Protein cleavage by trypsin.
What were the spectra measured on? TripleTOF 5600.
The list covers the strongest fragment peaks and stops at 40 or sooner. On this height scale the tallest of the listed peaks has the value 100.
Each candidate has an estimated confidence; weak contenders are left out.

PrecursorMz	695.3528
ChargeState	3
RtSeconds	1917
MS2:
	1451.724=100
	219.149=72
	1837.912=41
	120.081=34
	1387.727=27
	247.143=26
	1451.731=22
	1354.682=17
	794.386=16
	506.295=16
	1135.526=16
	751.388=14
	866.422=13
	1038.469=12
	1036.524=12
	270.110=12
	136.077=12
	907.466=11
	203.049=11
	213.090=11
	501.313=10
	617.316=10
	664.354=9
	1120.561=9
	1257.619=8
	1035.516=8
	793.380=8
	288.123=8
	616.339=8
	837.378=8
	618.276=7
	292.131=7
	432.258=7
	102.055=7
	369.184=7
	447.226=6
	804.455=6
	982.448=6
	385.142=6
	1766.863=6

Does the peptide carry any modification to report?
None.

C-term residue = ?
That is arginine (R).

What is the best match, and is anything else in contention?
FVAESVPPHDEFIDGVAVR
Estimated confidence: confident

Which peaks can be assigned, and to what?
a2 at 219.149, y17 at 1837.912, immonium F at 120.081, b2 at 247.143, y13 at 1451.731, y12 at 1354.682, y5 at 501.313, y10 at 1120.561, y11 at 1257.619, y6 at 616.339, immonium E at 102.055, b4 at 447.226, y16 at 1766.863

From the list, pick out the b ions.
b2 and b4.